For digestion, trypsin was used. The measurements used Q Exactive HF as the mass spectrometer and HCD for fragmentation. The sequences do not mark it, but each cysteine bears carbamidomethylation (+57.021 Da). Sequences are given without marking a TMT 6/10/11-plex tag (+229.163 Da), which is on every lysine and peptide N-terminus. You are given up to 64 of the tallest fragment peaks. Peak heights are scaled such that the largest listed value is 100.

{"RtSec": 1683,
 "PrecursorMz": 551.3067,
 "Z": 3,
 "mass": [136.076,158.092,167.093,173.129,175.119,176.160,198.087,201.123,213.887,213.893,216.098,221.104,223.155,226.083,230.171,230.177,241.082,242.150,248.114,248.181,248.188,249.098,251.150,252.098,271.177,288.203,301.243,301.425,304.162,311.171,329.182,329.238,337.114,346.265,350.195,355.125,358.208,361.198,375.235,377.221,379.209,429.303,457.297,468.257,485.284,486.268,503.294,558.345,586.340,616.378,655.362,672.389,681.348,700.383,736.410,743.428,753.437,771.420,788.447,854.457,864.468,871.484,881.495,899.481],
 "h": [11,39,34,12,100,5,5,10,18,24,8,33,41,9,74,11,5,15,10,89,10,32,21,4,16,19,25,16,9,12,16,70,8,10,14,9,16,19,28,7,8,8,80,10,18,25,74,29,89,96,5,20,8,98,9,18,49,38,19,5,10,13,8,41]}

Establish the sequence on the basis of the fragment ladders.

Charge 3+ and m/z 551.3067 put the neutral mass of the precursor at 1650.898 Da.

y-ion series, C-terminus onward, starting at 19.018 (water plus a proton):
y1 175.119: +156.101 = R
y2 288.203: +113.084 = L/I
y3 375.235: +87.032 = S
y4 503.294: +128.059 = Q
y5 616.378: +113.084 = L/I
y6 753.437: +137.059 = H
y7 881.495: +128.058 = Q
How far from the last y ion to MH+? 770.41 = a gap, not read here

b series, reading in from the N-terminus, initial value a proton (1.007):
b1 329.238: +328.231 = V with the terminal +229.16
b2 457.297: +128.059 = Q
b3 586.340: +129.043 = E
b4 700.383: +114.043 = N
b5 771.420: +71.037 = A
b6 899.481: +128.061 = Q

The peptide in the match is VQENAQHIQSLR, at 1650.900 Da by calculation. Caveat: nothing in these steps tells L from I.

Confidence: very high, 99%
Interpreted peaks:
y1 175.12
b4 700.38
y5 616.38
b3 586.34
b2 457.30
whole tag 230.17
y4 503.29
b1 329.24
y6 753.44
internal HI-CO 223.16
b6 899.48
y1-NH3 158.09
b5 771.42
a3 558.35
y3 375.24
a1 301.24
y4-NH3 486.27
internal HI 251.15
a4 672.39
y2 288.20
a5 743.43
y4-H2O 485.28
y2-NH3 271.18
internal IQS 329.18
y3-NH3 358.21
internal IQ 242.15
a6 871.48
internal IQS-H2O 311.17
internal SL-CO 173.13
y7-NH3 864.47
internal SL 201.12
y8-NH3++ 468.26
y6-NH3 736.41
internal QS 216.10
internal QHI 379.21
y7 881.50
a2 429.30
y6++ 377.22
internal QS-H2O 198.09